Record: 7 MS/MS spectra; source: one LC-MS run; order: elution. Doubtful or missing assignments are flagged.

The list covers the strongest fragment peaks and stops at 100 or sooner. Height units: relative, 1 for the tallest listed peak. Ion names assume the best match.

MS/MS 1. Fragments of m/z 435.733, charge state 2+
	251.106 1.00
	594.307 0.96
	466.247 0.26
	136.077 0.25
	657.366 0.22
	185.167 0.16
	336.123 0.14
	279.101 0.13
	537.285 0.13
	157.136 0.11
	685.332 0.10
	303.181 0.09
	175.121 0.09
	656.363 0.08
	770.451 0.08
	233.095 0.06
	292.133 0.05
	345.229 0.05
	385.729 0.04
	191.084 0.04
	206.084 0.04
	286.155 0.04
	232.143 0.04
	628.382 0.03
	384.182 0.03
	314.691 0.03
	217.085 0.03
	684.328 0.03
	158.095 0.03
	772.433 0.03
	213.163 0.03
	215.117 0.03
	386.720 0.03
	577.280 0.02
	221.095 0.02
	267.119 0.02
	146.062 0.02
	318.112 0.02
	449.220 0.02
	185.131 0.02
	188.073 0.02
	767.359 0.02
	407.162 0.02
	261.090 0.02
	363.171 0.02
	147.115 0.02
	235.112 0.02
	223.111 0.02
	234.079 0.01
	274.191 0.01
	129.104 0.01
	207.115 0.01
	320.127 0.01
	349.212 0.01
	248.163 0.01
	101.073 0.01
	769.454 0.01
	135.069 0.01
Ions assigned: 136.08: Y immonium, 157.14: a2, 685.33: y6 iso1, 684.33: y6, 185.13: b2, 147.12: y1, 129.10: y1-H2O, 349.21: y3, 248.16: y2
Shortlist:
- ALGYDTTK selected as M+2 | very weak, 30%

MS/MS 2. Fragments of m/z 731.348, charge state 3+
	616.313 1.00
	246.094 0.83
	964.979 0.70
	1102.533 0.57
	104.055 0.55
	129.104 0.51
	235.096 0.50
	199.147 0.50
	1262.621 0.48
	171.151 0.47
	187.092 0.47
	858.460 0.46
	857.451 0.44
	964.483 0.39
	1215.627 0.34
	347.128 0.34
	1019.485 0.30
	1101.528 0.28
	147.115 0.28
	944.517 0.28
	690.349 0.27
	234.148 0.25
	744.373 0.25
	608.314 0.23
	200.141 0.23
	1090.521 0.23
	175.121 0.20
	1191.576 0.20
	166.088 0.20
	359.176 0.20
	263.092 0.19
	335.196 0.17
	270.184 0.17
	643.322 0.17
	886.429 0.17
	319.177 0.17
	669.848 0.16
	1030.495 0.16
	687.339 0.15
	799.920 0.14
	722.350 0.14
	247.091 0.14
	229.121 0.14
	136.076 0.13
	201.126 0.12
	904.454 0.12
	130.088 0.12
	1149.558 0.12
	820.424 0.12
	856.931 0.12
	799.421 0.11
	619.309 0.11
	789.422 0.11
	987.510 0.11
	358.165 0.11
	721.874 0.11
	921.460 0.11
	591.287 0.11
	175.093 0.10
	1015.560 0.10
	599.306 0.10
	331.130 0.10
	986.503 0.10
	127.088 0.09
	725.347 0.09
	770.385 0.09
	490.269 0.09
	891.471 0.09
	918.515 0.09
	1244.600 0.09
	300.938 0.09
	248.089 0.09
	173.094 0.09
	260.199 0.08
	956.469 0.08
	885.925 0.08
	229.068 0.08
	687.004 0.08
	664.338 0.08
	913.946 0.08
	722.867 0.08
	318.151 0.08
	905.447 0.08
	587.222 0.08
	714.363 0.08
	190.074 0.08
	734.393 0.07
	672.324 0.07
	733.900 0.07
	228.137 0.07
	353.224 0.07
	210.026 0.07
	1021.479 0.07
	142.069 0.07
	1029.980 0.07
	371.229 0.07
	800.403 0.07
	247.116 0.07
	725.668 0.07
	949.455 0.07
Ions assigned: 964.98: y16++, 104.06: M immonium, 129.10: y1-H2O, 235.10: a2, 147.12: y1, 234.15: y2, 263.09: b2, 335.20: y3, 669.85: y11++, 1030.50: y17++, 799.92: y13++ iso1, 136.08: Y immonium, 904.45: y8-H2O, 130.09: y1-NH3, 856.93: y14++, 799.42: y13++, 789.42: y7-H2O, 921.46: y15++, 905.45: y8-NH3, 733.90: y12++, 1021.48: y17-H2O++
Shortlist:
- MMSQ(deam)DMKPYRDEMVITSK selected as M+1 | moderate, 65%
- MMSQDMKPYRDEMVITSK selected as M+2 | very weak, 20%

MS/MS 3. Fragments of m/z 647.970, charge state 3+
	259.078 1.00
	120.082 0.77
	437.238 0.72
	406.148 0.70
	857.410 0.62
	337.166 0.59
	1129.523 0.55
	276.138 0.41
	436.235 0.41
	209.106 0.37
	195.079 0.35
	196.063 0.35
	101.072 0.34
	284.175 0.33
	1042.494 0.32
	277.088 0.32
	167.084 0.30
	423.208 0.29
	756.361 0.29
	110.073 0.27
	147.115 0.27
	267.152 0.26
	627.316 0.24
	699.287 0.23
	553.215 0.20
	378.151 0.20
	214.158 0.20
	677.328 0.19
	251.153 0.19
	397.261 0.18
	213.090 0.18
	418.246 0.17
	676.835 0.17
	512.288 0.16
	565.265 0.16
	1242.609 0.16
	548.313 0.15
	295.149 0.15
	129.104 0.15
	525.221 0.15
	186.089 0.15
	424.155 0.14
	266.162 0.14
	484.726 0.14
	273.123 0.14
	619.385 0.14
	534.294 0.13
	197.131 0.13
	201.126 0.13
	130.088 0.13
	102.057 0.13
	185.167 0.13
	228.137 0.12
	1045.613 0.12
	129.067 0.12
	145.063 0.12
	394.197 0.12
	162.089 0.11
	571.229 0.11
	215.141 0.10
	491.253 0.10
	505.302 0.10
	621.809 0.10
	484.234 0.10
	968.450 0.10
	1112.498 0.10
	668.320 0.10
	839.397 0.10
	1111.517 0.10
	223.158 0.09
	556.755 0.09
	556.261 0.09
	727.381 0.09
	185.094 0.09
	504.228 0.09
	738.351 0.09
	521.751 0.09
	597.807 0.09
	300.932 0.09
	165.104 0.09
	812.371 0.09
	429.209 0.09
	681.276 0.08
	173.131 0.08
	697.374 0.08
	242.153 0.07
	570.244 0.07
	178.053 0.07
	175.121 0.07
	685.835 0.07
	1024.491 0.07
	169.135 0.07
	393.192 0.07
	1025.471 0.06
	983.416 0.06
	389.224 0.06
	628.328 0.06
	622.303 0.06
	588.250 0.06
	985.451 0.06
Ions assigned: 259.08: b2-H2O, 120.08: F immonium, 406.15: b3-H2O, 857.41: y7, 1129.52: y10, 276.14: internal FQ, 101.07: Q immonium, 284.18: y2, 1042.49: y9, 277.09: b2, 423.21: internal FFQ, 756.36: y6, 110.07: H immonium, 147.12: y1, 267.15: internal FF-CO, 627.32: y5, 699.29: b5, 553.22: b4-H2O, 214.16: internal QI-CO, 677.33: y12-NH3++, 251.15: internal LH, 397.26: y3, 213.09: b2-CH4SO, 676.84: y12-H2O++, 512.29: y4, 565.27: y10++, 1242.61: y11, 295.15: internal FF, 129.10: y1-H2O, 186.09: internal GQ, 424.16: b3, 266.16: y2-H2O, 484.73: y8-NH3++, 273.12: internal SGQ, 201.13: internal IS, 130.09: y1-NH3, 102.06: a1, 145.06: internal SG, 571.23: b4, 621.81: y11++, 484.23: y8-H2O++, 968.45: y8-NH3, 1112.50: y10-NH3, 839.40: y7-H2O, 1111.52: y10-H2O, 223.16: internal LH-CO, 556.76: y10-NH3++, 556.26: y10-H2O++, 738.35: y6-H2O, 521.75: y9++, 812.37: b6, 429.21: y7++, 681.28: b5-H2O, 173.13: internal IS-CO, 242.15: internal QI, 570.24: internal M(ox)FFQ, 685.84: y12++, 1025.47: y9-NH3, 389.22: internal FQI
Shortlist:
- EM(ox)FFQISGQTEDDLHK selected as M+1 | very strong, 99%
Chemical formula: C84H125N21O30S
Calculated monoisotopic mass: 1939.8622 Da

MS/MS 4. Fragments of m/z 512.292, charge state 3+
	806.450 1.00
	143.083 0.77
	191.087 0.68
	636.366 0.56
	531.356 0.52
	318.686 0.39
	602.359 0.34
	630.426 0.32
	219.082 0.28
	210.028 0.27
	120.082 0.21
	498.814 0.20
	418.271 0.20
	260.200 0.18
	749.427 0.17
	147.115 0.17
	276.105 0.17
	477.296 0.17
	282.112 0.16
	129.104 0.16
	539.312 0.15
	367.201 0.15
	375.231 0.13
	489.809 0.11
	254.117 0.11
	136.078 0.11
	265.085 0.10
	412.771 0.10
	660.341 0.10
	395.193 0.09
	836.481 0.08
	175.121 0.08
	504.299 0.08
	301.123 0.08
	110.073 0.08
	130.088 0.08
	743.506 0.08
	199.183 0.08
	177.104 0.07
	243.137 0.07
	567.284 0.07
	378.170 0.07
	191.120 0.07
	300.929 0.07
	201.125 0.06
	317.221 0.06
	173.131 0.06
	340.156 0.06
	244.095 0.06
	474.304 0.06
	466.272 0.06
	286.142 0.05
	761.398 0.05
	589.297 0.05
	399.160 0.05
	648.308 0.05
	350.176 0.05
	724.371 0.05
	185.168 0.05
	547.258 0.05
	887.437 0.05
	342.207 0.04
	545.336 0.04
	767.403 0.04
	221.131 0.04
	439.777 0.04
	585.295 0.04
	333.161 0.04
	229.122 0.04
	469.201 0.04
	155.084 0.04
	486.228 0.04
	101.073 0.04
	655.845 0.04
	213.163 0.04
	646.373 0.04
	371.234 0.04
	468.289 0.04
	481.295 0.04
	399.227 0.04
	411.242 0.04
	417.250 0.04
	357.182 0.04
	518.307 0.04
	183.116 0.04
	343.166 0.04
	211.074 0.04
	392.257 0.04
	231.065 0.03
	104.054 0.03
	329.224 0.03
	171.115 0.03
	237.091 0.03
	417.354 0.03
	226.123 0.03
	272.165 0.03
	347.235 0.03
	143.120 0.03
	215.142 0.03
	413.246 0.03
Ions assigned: 636.37: y6, 318.69: y6++, 539.31: y5, 375.23: y7++, 836.48: y8, 175.12: y1, 110.07: H immonium, 567.28: b5-H2O, 340.16: b3-NH3, 244.10: b2, 767.40: b7-H2O, 585.30: b5, 469.20: b4-NH3, 486.23: b4, 101.07: a1, 357.18: b3
Shortlist:
- QDLEVISLPGAHVR selected as M+1 | very strong, 99%
Chemical formula: C67H112N20O21
Calculated monoisotopic mass: 1532.8311 Da

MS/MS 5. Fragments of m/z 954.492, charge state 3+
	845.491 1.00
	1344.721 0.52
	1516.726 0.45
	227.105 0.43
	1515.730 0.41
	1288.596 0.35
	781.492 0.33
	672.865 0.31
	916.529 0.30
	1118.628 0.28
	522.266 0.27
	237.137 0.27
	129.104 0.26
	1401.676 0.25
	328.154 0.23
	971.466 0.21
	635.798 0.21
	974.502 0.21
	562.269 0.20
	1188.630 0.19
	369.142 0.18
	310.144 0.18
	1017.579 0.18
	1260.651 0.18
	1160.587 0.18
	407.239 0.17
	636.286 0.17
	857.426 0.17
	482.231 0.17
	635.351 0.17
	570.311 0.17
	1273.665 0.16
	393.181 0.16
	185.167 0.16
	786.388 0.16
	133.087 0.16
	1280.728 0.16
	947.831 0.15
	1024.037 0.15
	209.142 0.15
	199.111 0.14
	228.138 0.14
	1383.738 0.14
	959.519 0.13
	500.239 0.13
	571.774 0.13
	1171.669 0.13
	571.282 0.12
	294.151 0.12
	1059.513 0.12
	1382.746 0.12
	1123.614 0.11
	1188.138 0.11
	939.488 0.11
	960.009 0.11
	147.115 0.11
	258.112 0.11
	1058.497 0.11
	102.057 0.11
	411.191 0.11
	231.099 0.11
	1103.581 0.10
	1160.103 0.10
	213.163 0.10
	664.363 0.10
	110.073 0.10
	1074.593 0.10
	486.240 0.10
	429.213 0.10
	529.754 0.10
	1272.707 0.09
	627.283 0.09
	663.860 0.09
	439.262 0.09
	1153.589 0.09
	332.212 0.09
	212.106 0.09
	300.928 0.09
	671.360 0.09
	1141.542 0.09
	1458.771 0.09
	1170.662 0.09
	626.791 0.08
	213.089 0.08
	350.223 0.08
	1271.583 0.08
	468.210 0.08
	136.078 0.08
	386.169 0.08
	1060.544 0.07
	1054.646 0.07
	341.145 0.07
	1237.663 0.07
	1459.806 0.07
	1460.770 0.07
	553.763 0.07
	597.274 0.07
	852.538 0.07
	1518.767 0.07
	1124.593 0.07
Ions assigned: 845.49: y7, 1344.72: y12, 1516.73: b14 iso1, 227.11: internal PE, 1515.73: b14, 1288.60: b12, 781.49: y7-CH4SO, 672.87: y12++, 916.53: y8, 1118.63: y10, 522.27: y4, 237.14: b2, 129.10: y1-H2O, 1401.68: b13, 328.15: internal PET, 971.47: b9, 635.80: b12-H2O++, 310.14: internal PET-H2O, 1017.58: y9, 1160.59: b22-H2O++, 636.29: b12-NH3++, 857.43: b8, 635.35: y5, 570.31: b5, 185.17: internal VL-CO, 786.39: b7, 1280.73: y12-CH4SO, 209.14: a2, 199.11: internal PE-CO, 228.14: internal LN, 500.24: internal PETTA, 294.15: y2, 147.12: y1, 1058.50: b10, 102.06: E immonium, 231.10: internal TE, 213.16: internal VL, 664.36: y12-H2O++ iso1, 110.07: H immonium, 486.24: b9++, 429.21: b8++, 529.75: b10++, 663.86: y12-H2O++, 439.26: internal PIID, 332.21: b3-H2O, 212.11: internal NP, 671.36: b6, 1141.54: b11-H2O, 1458.77: y13, 213.09: internal TE-H2O, 350.22: b3, 1271.58: b12-NH3, 136.08: Y immonium
Shortlist:
- HVLGYTDANSTELNPETTAPIIDLM(ox)K selected as M+2 | very strong, 99%
Chemical formula: C124H199N31O44S
Calculated monoisotopic mass: 2858.4008 Da

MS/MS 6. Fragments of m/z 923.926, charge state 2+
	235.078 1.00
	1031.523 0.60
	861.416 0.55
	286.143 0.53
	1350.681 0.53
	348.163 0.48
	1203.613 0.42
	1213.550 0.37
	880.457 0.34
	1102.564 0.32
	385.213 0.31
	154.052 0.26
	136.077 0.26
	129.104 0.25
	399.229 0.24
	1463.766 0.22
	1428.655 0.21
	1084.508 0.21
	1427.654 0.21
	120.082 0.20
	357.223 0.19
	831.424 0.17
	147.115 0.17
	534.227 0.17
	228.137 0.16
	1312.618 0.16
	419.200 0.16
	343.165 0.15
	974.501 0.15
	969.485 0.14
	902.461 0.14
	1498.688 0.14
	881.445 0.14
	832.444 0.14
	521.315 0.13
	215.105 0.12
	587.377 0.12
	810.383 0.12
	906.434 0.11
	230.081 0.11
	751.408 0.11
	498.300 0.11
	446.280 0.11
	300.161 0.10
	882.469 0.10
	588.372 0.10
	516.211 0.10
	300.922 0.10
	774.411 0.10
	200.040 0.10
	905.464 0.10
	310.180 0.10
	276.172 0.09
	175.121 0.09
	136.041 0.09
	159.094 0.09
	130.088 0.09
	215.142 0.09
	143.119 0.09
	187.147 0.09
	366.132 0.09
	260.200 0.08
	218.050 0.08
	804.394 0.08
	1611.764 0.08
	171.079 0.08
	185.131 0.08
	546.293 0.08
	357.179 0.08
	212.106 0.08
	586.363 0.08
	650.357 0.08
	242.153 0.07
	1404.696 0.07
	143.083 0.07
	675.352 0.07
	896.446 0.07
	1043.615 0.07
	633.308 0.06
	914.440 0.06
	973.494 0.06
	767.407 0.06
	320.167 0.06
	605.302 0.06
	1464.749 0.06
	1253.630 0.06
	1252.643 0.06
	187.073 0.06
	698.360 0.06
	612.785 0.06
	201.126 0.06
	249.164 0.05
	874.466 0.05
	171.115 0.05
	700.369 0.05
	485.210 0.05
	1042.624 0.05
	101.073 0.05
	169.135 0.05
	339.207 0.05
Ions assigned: 235.08: b2, 286.14: internal ADV, 348.16: b3, 1213.55: y10, 129.10: y1-H2O, 399.23: internal LADV, 1428.66: y12 iso1, 1084.51: y9, 1427.65: y12, 120.08: F immonium, 147.12: y1, 534.23: b5, 1312.62: y11, 419.20: b4, 969.49: y8, 1498.69: y13, 521.32: y4, 751.41: y6, 300.16: internal LAD, 516.21: b5-H2O, 130.09: y1-NH3, 260.20: y2, 1611.76: y14, 171.08: b2-CH4SO, 650.36: y5, 320.17: a3
Shortlist:
- SM(ox)LADVEDSMTENFIK selected as M+1 | very strong, 99%
Chemical formula: C77H124N18O30S2
Calculated monoisotopic mass: 1844.8172 Da

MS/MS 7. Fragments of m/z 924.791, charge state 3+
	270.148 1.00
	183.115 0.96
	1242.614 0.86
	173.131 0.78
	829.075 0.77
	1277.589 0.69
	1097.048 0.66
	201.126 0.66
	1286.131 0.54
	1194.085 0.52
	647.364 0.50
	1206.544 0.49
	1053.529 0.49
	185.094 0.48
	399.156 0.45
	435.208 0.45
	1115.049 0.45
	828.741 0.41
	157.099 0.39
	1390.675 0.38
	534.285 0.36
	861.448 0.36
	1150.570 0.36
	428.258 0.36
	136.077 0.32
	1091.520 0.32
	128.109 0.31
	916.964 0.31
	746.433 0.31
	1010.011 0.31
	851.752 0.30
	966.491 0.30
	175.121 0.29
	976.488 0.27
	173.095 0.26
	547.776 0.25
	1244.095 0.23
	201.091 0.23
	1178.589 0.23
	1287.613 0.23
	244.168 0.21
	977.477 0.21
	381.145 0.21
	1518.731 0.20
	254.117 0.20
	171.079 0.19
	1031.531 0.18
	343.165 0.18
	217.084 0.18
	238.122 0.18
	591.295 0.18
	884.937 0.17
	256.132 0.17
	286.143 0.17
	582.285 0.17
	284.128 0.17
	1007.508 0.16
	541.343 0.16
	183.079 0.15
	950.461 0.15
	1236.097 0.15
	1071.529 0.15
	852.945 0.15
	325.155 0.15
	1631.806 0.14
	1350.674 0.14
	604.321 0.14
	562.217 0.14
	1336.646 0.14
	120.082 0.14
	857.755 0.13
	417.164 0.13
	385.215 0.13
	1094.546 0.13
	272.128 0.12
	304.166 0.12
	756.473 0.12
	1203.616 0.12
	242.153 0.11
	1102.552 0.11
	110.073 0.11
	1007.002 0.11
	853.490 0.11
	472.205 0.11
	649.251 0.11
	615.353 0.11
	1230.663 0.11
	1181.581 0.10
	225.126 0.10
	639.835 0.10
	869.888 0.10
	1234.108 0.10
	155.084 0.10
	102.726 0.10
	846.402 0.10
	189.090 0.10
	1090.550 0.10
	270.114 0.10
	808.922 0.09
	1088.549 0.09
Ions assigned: 270.15: b3-H2O, 183.12: b2-H2O, 1242.61: y22++, 173.13: a2, 829.08: y22+++ iso1, 1277.59: y11, 201.13: b2, 1286.13: y23++, 1194.09: y21++, 647.36: y5, 1206.54: y10, 185.09: internal SP, 435.21: y3, 1115.05: y19++, 828.74: y22+++, 157.10: internal SP-CO, 1390.68: y12, 534.29: y4, 861.45: y7, 1150.57: y20++, 1091.52: y9, 746.43: y6, 175.12: y1, 976.49: y8, 1518.73: y13, 254.12: internal SPS-H2O, 171.08: internal TS-H2O, 343.17: internal SPSA, 217.08: internal SE, 238.12: internal PSA-H2O, 884.94: y15++, 256.13: internal PSA, 286.14: internal TSP, 1007.51: y17++ iso1, 950.46: y16++, 1071.53: y18++, 1631.81: y14, 1336.65: y24++, 857.76: y23+++, 385.22: b4, 272.13: internal SPS, 304.17: y2, 242.15: internal LQ, 110.07: H immonium, 1007.00: y17++, 1234.11: y22-NH3++, 189.09: internal TS
Shortlist:
- VTSPSASEIMHLQLADDDDVLVMER selected as M+1 | very strong, 99%
Chemical formula: C116H191N31O43S2
Calculated monoisotopic mass: 2770.3153 Da

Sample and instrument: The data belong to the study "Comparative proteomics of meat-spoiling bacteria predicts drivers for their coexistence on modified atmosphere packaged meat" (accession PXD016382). The proteins had been digested by trypsin. For these measurements the instrument was Q Exactive HF-X and fragmentation was done by HCD.